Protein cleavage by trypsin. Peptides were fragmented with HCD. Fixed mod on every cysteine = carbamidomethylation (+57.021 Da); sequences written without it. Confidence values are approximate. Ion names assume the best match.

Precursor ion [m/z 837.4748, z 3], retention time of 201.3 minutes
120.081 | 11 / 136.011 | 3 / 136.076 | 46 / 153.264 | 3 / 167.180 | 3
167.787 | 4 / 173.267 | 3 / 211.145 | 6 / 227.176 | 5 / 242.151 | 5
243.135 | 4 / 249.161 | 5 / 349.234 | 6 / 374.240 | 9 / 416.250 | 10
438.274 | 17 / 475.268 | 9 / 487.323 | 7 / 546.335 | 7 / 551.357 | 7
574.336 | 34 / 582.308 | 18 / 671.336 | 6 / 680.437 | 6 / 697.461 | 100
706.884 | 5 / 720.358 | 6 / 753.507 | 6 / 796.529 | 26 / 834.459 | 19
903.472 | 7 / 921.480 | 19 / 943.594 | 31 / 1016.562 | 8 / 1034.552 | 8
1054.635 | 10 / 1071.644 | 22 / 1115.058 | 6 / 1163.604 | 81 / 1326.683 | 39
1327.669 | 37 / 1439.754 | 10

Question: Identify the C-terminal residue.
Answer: Lysine (K)

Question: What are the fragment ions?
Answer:
| m/z | ion |
|---|---|
| 120.081 | imm(F) |
| 136.076 | imm(Y) |
| 211.145 | int. PL |
| 227.176 | int. LL |
| 242.151 | int. IQ |
| 243.135 | int. LE |
| 349.234 | y6^2+ |
| 374.240 | y3 |
| 438.274 | int. PLLN |
| 475.268 | b4 |
| 487.323 | y4 |
| 551.357 | int. PLLNL |
| 574.336 | b5 |
| 582.308 | b10^2+ |
| 680.437 | y6-17 |
| 697.461 | y6 |
| 796.529 | y7 |
| 834.459 | b7 |
| 903.472 | b8-18 |
| 921.480 | b8 |
| 943.594 | y8 |
| 1016.562 | b9-18 |
| 1034.552 | b9 |
| 1054.635 | y9-17 |
| 1071.644 | y9 |
| 1163.604 | b10 |
| 1326.683 | b11 |
| 1439.754 | b12 |

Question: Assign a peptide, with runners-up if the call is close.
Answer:
1. (-17.03)-QLLHVPYSLEYIQFVPLLNLK (prob. 0.99)

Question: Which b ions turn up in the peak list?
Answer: b4, b5, b7, b8, b9, b10, b11 and b12.

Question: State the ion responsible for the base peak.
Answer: m/z 697.461 represents y6, namely the last 6 residues (PLLNLK), charge 1+.

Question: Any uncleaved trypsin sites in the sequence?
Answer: No missed sites.